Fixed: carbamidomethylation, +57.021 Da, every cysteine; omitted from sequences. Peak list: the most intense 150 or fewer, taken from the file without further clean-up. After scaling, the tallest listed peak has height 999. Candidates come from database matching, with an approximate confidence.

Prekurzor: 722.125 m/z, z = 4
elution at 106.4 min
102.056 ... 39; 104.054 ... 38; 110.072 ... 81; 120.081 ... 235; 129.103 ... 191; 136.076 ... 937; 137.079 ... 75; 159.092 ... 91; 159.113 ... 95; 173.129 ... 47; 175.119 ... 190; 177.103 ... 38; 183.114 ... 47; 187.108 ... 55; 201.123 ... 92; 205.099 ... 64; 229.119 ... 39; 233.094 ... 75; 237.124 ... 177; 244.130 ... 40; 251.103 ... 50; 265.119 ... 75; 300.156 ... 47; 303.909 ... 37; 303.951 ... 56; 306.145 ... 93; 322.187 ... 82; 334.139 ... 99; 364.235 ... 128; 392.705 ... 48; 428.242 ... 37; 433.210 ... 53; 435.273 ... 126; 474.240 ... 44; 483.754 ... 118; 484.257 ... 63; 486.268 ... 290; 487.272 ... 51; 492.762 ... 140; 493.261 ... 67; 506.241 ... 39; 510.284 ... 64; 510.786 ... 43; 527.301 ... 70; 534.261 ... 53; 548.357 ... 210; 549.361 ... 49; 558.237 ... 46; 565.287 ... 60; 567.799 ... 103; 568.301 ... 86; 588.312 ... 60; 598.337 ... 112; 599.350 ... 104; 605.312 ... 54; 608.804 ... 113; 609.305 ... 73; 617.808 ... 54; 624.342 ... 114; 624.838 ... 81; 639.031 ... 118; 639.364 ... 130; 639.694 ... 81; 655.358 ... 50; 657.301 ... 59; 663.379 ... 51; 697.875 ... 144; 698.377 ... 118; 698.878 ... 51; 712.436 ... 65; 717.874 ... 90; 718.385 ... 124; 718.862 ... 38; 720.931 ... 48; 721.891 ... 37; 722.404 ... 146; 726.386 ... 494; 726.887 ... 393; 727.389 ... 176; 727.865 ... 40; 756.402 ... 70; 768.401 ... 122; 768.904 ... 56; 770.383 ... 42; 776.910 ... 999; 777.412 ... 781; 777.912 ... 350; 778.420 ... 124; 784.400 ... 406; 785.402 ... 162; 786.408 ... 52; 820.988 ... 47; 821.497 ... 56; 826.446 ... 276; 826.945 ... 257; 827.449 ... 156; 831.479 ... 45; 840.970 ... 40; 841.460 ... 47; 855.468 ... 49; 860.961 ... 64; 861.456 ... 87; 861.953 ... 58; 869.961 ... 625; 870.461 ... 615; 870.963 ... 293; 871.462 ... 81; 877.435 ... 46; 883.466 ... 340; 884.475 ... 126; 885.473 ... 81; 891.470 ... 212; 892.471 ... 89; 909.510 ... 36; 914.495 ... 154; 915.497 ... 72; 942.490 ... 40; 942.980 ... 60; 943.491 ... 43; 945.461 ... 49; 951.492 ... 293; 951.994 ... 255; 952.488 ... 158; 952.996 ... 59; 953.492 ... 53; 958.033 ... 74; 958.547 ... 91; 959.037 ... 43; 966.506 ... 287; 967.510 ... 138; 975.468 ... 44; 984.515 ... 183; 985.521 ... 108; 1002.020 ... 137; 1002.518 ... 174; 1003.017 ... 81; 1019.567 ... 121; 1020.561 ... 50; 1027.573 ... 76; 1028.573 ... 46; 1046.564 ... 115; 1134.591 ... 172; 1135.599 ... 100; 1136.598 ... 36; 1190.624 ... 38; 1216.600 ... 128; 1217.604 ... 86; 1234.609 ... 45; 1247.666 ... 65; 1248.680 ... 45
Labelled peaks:
mz,ion
102.056,Imm-E
110.072,Imm-H
120.081,Imm-F
136.076,Imm-Y
137.079,Imm-Y M+1
159.113,int(SV-CO)
173.129,int(VT-CO)
175.119,y_1
177.103,int(GF-CO)
183.114,int(VT-H2O)
187.108,int(SV)
201.123,int(VT)
205.099,int(GF)
229.119,int(EV)
233.094,int(YS-H2O)
237.124,int(TY-CO)
244.130,int(DK)
251.103,int(YS)
265.119,int(TY)
306.145,int(TGF)
322.187,y_2
364.235,b_3
392.705,b_7^2
433.210,int(GFLD)
435.273,y_3
483.754,b_9-H2O^2
484.257,b_9-H2O^2 M+1
492.762,b_9^2
493.261,b_9^2 M+1
510.284,y_8^2
510.786,y_8^2 M+1
527.301,b_4
548.357,y_4
549.361,y_4 M+1
565.287,b_10-H2O^2
567.799,y_9^2
568.301,y_9^2 M+1
598.337,b_5
608.804,b_11-H2O^2
609.305,b_11-H2O^2 M+1
617.808,b_11^2
624.342,y_10^2
624.838,y_10^2 M+1
655.358,b_6
663.379,y_5
697.875,y_11^2
698.377,y_11^2 M+1
698.878,y_11^2 M+2
717.874,b_13^2
726.386,y_12^2
726.887,y_12^2 M+1
727.389,y_12^2 M+2
756.402,a_7
768.401,y_13-NH3^2
768.904,y_13-NH3^2 M+1
776.910,y_13^2
777.412,y_13^2 M+1
777.912,y_13^2 M+2
778.420,y_13^2 M+3
784.400,b_7
785.402,b_7 M+1
786.408,b_7 M+2
826.446,y_14^2
826.945,y_14^2 M+1
827.449,y_14^2 M+2
855.468,a_8
860.961,y_15-H2O^2
861.456,y_15-NH3^2
861.953,y_15-NH3^2 M+1
869.961,y_15^2
870.461,y_15^2 M+1
870.963,y_15^2 M+2
871.462,y_15^2 M+3
883.466,b_8
884.475,b_8 M+1
885.473,b_8 M+2
891.470,y_7
892.471,y_7 M+1
942.490,y_16-H2O^2
942.980,y_16-NH3^2
951.492,y_16^2
951.994,y_16^2 M+1
952.488,y_16^2 M+2
952.996,y_16^2 M+3
966.506,b_9-H2O
967.510,b_9-H2O M+1
984.515,b_9
985.521,b_9 M+1
1002.020,y_17^2
1002.518,y_17^2 M+1
1003.017,y_17^2 M+2
1019.567,y_8
1134.591,y_9
1135.599,y_9 M+1
1136.598,y_9 M+2
1216.600,b_11-H2O
1217.604,b_11-H2O M+1
1234.609,b_11
1247.666,y_10
Proposed peptide: LLHYAGEVTYSVTGFLDKNNDLLFR - 0.99
Molecular formula: C133H201N33O39
Theoretical neutral mass: 2884.4759 Da
Intensity explained: 81%
Bonds covered: 21 of 24
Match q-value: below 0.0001
Protein: Unconventional myosin-Ic (Myo1c, Q9WTI7)
Protein positions: 544-568
Taxon: Mus musculus
Residues whose order the peaks leave open: L1-H3

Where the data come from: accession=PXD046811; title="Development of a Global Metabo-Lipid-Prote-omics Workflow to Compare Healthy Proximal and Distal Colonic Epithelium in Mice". The sample under study is from Mus musculus. Sample details: genotype: wild type; health: healthy. Cleavage enzyme: trypsin. Which instrument and fragmentation? Q Exactive HF-X and HCD.